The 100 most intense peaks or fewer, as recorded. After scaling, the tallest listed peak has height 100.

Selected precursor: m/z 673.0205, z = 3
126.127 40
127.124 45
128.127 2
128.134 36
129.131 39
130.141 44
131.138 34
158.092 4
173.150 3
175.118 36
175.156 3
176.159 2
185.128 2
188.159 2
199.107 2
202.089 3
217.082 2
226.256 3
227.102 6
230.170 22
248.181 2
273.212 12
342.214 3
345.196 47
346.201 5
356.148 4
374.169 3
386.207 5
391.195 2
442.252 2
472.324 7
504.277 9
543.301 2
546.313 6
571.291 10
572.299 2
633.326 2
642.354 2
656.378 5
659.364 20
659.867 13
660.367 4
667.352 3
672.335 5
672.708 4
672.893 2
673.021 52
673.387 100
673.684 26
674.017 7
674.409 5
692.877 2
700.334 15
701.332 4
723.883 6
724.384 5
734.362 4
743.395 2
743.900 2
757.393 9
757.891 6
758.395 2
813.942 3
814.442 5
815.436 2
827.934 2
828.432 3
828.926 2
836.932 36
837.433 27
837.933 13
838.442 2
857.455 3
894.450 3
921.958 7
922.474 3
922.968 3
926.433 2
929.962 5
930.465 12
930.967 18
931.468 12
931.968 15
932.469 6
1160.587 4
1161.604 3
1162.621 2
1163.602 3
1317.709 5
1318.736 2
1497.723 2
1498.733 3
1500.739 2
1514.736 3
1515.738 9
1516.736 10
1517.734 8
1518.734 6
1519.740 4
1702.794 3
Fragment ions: 175.12 = y1 +R, 391.20 = y3 +SE, 504.28 = y4 +L, 633.33 = y5 +E, 734.36 = y6 +T, 546.31 = y7^2+ +K[+229.1629], 1317.71 = y9 +PE, 659.36 = y9^2+, 723.88 = y10^2+ +E, 836.93 = y12^2+ +PE, 345.20 = b1 +[+229.1629]-D, 442.25 = b2 +P, 571.29 = b3 +E, 700.33 = b4 +E, 926.43 = b6 +PE, 642.35 = b7^2+ +K[+229.1629], 692.88 = b8^2+ +T, 757.39 = b9^2+ +E, 813.94 = b10^2+ +L, 857.46 = b11^2+ +S, 921.96 = b12^2+ +E, 158.09 = y1-NH3, 374.17 = y3-NH3, 827.93 = y12-H2O^2+, 828.43 = y12-NH3^2+, 543.30 = a3, 672.34 = a4, 667.35 = p-NH3^3+, 673.02 = p^3+, 199.11 = PE-CO internal, 217.08 = SE internal, 227.10 = PE internal, 356.15 = PEE internal, 230.17 = cleaved tag, 126.13 = reporter ion, 127.12 = reporter ion, 128.13 = reporter ion, 128.13 = reporter ion, 129.13 = reporter ion, 130.14 = reporter ion, 131.14 = reporter ion, 346.20 = b1 13C, 572.30 = b3 13C, 659.87 = y9^2+ 13C, 660.37 = y9^2+ 13C2, 701.33 = b4 13C, 724.38 = y10^2+ 13C, 757.89 = b9^2+ 13C, 758.40 = b9^2+ 13C2, 837.43 = y12^2+ 13C, 837.93 = y12^2+ 13C2
First choice: [+229.1629]-DPEEPEK[+229.1629]TELSER
Posterior probability: 0.99
Not ruled out: none found
Formula: C80[13C]8H143N19[15N]2O32
Theoretical neutral mass: 2016.0417 Da
Bonds covered: 11 of 12
Taxon: Homo sapiens

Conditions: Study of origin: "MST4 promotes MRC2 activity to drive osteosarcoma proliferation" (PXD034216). The analysed material came from Homo sapiens. Conditions of this sample: strain: SaOS-2; material: osteosarcoma cells; tmt mix: MST4 overexpression and empty vector control, three replicates each. Digestion: trypsin. Spectra were acquired by HCD fragmentation; the instrument was Orbitrap Fusion.